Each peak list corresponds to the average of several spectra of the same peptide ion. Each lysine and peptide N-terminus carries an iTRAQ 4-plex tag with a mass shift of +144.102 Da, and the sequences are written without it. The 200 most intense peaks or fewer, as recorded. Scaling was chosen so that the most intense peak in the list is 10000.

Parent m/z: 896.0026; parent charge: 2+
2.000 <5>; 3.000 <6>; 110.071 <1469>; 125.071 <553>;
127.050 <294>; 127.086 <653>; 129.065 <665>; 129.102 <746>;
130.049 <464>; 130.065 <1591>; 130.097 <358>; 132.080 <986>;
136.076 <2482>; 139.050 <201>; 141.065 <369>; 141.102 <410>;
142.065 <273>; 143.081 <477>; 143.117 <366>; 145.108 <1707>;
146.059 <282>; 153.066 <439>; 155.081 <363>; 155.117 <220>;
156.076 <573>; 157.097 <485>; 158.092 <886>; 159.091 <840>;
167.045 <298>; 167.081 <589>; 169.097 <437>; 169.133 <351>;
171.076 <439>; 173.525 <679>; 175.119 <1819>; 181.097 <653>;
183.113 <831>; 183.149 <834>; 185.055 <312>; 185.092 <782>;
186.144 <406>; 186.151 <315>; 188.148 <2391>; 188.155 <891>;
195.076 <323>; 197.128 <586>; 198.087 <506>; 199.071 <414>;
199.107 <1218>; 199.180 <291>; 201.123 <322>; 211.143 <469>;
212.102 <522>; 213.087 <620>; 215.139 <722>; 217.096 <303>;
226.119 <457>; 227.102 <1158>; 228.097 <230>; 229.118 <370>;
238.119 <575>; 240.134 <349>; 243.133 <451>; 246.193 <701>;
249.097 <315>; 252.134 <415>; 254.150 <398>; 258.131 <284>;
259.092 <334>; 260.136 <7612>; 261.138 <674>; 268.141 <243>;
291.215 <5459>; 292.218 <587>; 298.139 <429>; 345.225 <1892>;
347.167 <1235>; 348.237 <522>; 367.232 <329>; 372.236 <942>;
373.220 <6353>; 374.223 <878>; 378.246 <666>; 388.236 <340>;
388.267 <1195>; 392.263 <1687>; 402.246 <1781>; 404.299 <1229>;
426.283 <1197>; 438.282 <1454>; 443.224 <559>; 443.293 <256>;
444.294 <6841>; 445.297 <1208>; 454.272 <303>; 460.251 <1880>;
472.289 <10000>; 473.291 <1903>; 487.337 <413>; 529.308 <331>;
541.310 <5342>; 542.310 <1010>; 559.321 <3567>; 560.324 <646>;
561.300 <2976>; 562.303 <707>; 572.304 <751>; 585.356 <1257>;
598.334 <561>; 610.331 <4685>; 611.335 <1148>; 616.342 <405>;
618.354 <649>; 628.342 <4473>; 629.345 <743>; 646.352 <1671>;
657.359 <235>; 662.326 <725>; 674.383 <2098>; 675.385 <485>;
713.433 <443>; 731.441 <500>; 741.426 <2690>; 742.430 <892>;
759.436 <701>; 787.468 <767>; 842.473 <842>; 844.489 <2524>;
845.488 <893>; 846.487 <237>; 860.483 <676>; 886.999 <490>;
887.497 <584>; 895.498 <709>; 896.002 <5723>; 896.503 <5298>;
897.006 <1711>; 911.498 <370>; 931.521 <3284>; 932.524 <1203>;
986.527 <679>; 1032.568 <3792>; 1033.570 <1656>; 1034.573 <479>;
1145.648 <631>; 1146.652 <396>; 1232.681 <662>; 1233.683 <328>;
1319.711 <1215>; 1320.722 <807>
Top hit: DLVSSLTSGLLTIGDR
Certainty: 99%
Formula: C74[13C]3H135N20[15N]O27; Calculated mass: 1789.9907 Da; Backbone bonds with an ion: 14 of 15; Residues the ladder does not order: G14-D15
Fragment matches: 175.119 y_1, 347.167 y_3, 460.251 y_4, 561.300 y_5, 674.383 y_6, 787.468 y_7, 844.489 y_8, 931.521 y_9, 1032.568 y_10, 1145.648 y_11, 1232.681 y_12, 1319.711 y_13, 260.136 b_1, 373.220 b_2, 472.289 b_3, 559.321 b_4, 646.352 b_5, 759.436 b_6, 860.483 b_7, 158.092 y_1-NH3, 443.224 y_4-NH3, 657.359 y_6-NH3, 541.310 b_4-H2O, 628.342 b_5-H2O, 741.426 b_6-H2O, 842.473 b_7-H2O, 986.527 b_9-H2O, 345.225 a_2, 444.294 a_3, 618.354 a_5, 731.441 a_6, 886.999 precursor-H2O++, 887.497 precursor-NH3++, 896.002 precursor++, 183.113 internal-SL-H2O, 197.128 internal-LT-H2O, 201.123 internal-SL, 215.139 internal-LT, 145.108 whole tag, 261.138 b_1 isotope, 374.223 b_2 isotope, 445.297 a_3 isotope, 473.291 b_3 isotope, 542.310 b_4-H2O isotope, 560.324 b_4 isotope, 562.303 y_5 isotope, 629.345 b_5-H2O isotope, 675.385 y_6 isotope, 742.430 b_6-H2O isotope, 845.488 y_8 isotope, 846.487 y_8 2nd isotope, 896.503 precursor++ isotope, 897.006 precursor++ 2nd isotope, 932.524 y_9 isotope, 1033.570 y_10 isotope, 1034.573 y_10 2nd isotope, 1146.652 y_11 isotope, 1233.683 y_12 isotope, 1320.722 y_13 isotope

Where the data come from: Species of origin: Plasmodium falciparum. The spectra were recorded with HCD fragmentation.